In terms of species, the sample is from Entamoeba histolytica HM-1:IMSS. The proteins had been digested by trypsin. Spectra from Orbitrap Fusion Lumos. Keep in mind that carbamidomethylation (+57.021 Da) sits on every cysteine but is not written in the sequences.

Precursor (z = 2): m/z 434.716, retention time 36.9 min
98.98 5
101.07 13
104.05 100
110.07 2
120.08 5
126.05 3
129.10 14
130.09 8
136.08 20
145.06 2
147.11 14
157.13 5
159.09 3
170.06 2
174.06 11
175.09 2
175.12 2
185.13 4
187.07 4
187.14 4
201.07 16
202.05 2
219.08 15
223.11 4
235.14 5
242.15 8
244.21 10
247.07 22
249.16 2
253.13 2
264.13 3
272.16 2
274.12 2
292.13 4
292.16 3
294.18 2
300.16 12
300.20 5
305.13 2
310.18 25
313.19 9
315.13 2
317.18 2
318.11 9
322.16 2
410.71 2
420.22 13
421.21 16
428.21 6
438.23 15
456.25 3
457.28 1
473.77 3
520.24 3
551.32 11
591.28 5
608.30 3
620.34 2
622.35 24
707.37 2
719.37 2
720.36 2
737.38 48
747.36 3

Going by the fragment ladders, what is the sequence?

The 2+ precursor ion, m/z 434.716, has neutral mass 867.417 Da.

Here is the y series, read from the C-terminus and starting from water plus a proton (19.018):
y1 147.11: +128.09 = K
y2 310.18: +163.07 = Y
y3 438.23: +128.05 = Q
y4 551.32: +113.09 = L/I
y5 622.35: +71.03 = A
y6 737.38: +115.03 = D
Spacing between the final y ion and MH+: 131.04 = M

Stepping through the b ions from the N-terminus, beginning from a proton (1.007):
b2 247.07: +246.06 = a gap, perhaps D + M
b3 318.11: +71.04 = A

Matched to MDAIQYK, 867.416 Da calc. The mass differences alone cannot distinguish L from I.

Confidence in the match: confident, 99%
Peak assignments: 147.11 [y1+]; 310.18 [y2+]; 438.23 [y3+]; 551.32 [y4+]; 622.35 [y5+]; 737.38 [y6+]; 247.07 [b2+]; 318.11 [b3+]; 129.10 [y1-H2O+]; 130.09 [y1-NH3+]; 292.16 [y2-H2O+]; 420.22 [y3-H2O+]; 421.21 [y3-NH3+]; 719.37 [y6-H2O+]; 720.36 [y6-NH3+]; 219.08 [a2+]; 157.13 [int AI-CO]; 185.13 [int AI]; 187.07 [int DA]; 242.15 [int IQ]; 264.13 [int QY-CO]; 292.13 [int QY]; 300.16 [int DAI]; 313.19 [int AIQ]; 428.21 [int DAIQ]; 101.07 [imm. Q]; 104.05 [imm. M]; 136.08 [imm. Y]